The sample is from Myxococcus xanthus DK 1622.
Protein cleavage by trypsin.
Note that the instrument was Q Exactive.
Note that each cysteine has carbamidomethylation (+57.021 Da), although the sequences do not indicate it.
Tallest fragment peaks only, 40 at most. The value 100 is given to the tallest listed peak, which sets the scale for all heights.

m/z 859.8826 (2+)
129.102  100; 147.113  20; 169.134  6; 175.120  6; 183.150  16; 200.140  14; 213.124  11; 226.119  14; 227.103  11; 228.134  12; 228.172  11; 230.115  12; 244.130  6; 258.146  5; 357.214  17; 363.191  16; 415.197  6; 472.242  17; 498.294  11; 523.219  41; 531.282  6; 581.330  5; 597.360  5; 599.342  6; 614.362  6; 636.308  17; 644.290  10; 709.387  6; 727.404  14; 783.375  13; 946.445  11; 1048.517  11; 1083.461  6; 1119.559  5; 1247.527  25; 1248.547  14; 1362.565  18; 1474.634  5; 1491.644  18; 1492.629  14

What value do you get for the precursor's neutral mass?
The neutral mass is 1717.751 Da, from (m/z − 1.00728) × 2.

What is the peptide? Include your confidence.
KVEDGDEYFICSEK
ID confidence: confident, 99%

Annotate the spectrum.
147.113	y1
363.191	y3
523.219	y4
636.308	y5
783.375	y6
946.445	y7
1247.527	y10
1362.565	y11
228.172	b2
357.214	b3
472.242	b4
644.290	b6
1083.461	b9
129.102	y1-H2O
258.146	y2-H2O

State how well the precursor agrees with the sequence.
The theoretical value, m/z 859.8825, yields a relative error of +0.1 ppm.